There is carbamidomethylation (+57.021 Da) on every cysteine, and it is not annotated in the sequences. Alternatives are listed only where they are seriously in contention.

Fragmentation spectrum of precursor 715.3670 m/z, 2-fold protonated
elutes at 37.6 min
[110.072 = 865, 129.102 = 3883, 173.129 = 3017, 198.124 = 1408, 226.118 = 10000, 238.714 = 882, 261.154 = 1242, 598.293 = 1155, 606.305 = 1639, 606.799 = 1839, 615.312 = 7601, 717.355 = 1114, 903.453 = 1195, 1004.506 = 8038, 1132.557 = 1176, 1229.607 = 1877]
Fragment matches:
129.10	y1-H2O
173.13	a2
198.12	int. PQ-CO
226.12	int. PQ
261.15	y2
606.31	y11-H2O(2+)
606.80	y11-NH3(2+)
615.31	y11(2+)
717.36	y6
903.45	y8
1004.51	y9
1132.56	y10
1229.61	y11
Likeliest peptide: SLPQTSVQNDVNK
Probability correct: 99%
Modified residues: none; Formula: C59H100N18O23; Monoisotopic mass: 1428.7209 Da; Share of listed intensity explained: 94%; Source protein: Rho-GAP domain-containing protein (LOC101245542, A0A3Q7G5A0); Residues: 481-493; Taxon: Solanum lycopersicum; Neutral mass: 1428.719 Da

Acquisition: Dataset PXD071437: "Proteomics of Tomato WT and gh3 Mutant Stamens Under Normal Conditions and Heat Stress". In terms of species, the sample is from Solanum lycopersicum. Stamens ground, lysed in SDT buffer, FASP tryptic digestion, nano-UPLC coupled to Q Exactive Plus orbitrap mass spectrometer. Recorded for this sample: strain: Micro-Tom; material: stamens from 10 mm floral buds. The protein sample was treated with trypsin for digestion.